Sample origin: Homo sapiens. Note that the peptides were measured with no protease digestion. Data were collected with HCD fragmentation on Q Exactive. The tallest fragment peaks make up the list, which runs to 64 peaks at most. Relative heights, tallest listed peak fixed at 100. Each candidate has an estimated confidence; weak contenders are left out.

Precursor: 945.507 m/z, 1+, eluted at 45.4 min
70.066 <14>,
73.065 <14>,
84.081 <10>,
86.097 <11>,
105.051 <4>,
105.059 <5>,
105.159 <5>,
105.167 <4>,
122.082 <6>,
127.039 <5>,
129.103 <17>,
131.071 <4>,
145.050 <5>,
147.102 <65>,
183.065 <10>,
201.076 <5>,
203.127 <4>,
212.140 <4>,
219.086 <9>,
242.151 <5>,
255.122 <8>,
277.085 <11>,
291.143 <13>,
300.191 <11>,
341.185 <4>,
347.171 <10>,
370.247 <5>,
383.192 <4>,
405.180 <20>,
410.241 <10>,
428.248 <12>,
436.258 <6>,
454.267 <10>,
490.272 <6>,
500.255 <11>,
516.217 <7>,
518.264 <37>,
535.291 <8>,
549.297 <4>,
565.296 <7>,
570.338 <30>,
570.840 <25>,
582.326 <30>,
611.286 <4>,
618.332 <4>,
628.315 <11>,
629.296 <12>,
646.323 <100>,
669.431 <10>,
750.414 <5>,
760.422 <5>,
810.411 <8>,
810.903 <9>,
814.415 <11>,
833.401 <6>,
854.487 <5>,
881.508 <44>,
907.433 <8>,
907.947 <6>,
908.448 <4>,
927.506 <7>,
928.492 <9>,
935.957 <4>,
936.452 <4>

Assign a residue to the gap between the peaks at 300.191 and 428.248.
A gap of 128.057 fits glutamine (Q), residue mass 128.059.

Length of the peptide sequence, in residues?
A total of 8 residues.

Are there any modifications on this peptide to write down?
Yes. Modification entry: oxidation on M1.

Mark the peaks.
y3 300.191 | y4 428.248 | y6 669.431 | b2 277.085 | b3 405.180 | b4 518.264 | b5 646.323 | b7 814.415 | y4-H2O 410.241 | b4-CH4SO 454.267 | b4-H2O 500.255 | b5-CH4SO 582.326 | b5-H2O 628.315 | b5-NH3 629.296 | b7-CH4SO 750.414 | a4 490.272 | a5 618.332 | parent-CH4SO 881.508 | int(KIQ) 370.247 | immonium P 70.066 | immonium K-NH3 84.081 | immonium L/I 86.097

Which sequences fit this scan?
M(ox)EKIQPAL, near certain